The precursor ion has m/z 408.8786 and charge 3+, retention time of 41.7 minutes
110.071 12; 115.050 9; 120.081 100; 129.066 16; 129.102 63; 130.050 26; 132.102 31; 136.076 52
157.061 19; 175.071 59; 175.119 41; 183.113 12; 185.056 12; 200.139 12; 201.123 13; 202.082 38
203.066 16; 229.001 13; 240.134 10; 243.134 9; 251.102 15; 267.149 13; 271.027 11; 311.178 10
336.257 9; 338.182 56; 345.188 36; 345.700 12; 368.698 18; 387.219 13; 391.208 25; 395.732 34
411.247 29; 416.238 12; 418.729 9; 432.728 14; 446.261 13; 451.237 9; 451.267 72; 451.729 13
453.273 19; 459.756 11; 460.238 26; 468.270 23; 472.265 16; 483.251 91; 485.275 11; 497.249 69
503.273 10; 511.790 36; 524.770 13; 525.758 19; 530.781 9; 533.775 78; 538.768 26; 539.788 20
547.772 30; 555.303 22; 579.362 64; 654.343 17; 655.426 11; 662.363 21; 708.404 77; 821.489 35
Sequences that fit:
1. DSSNLEKIYR (secure)
Modifications: none
Molecular formula: C52H85N15O19
Calculated monoisotopic mass: 1223.6146 Da
Precursor mass error: -0.5 ppm
Bond coverage: 9 of 9
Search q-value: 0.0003
Observed mass: 1223.614 Da
Fragment annotation:
  175.119 y1
  338.182 y2
  451.267 y3
  579.362 y4
  708.404 y5
  821.489 y6
  411.247 y6(2+)
  468.270 y7(2+)
  511.790 y8(2+)
  555.303 y9(2+)
  203.066 b2
  525.758 b9(2+)
  345.700 y5-H2O(2+)
  459.756 y7-NH3(2+)
  503.273 y8-NH3(2+)
  185.056 b2-H2O
  175.071 a2
  485.275 int NLEK
  136.076 imm Y

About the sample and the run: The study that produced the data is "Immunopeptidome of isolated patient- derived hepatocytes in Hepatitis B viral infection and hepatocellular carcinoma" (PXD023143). Source organism: Homo sapiens. Sample conditions: extract: HLA-I bound peptides (immunoprecipitation). Take into account that no protease digestion was applied to these peptides. The instrument was Orbitrap Fusion Lumos, and the fragmentation method was HCD.